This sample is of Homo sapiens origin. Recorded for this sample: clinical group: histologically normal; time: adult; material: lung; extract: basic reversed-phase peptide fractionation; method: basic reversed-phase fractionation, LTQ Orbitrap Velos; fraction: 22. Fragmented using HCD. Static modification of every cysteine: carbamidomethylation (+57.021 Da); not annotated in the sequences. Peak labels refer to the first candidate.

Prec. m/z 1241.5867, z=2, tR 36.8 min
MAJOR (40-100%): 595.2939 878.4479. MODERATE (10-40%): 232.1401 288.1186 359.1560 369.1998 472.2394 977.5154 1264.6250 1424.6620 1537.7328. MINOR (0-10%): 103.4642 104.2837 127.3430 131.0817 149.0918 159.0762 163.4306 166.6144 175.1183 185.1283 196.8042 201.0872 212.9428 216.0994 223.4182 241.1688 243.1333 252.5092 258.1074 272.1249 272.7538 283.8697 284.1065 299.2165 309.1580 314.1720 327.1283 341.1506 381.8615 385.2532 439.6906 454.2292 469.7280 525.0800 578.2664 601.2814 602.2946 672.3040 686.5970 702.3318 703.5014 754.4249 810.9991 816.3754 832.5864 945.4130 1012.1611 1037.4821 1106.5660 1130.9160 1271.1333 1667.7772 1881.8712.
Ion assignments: 175.1183 (y1 +R), 232.1401 (y2 +G), 369.1998 (y3 +H), 595.2939 (y5 +PE), 878.4479 (y8 +PSV), 977.5154 (y9 +V), 1106.5660 (y10 +E), 1264.6250 (y12 +GT), 1424.6620 (y13 +C), 1537.7328 (y14 +L), 1881.8712 (y17 +SQE), 159.0762 (b2 +SA), 288.1186 (b3 +E), 359.1560 (b4 +A), 472.2394 (b5 +L), 601.2814 (b6 +E), 816.3754 (b8 +SQ), 945.4130 (b9 +E), 578.2664 (y5-NH3), 454.2292 (b5-H2O), 131.0817 (a2), 185.1283 (internal AL), 201.0872 (internal AE), 216.0994 (internal SQ), 243.1333 (internal LE), 258.1074 (internal QE), 272.1249 (internal AEA), 314.1720 (internal EAL)
Interpretation: SAEALESQELCGTEVPSVPEHGR (99%)
Modifications: only the fixed ones
Elemental formula: C102H164N30O40S
Protein: Alpha-2-macroglobulin (A2M, P01023)
Position in protein: 873-895
Species: Homo sapiens
Observed mass: 2481.159 Da
Order not shown by the fragments: S1-A2, S7-Q8, G12-T13, P16-V18, P19-E20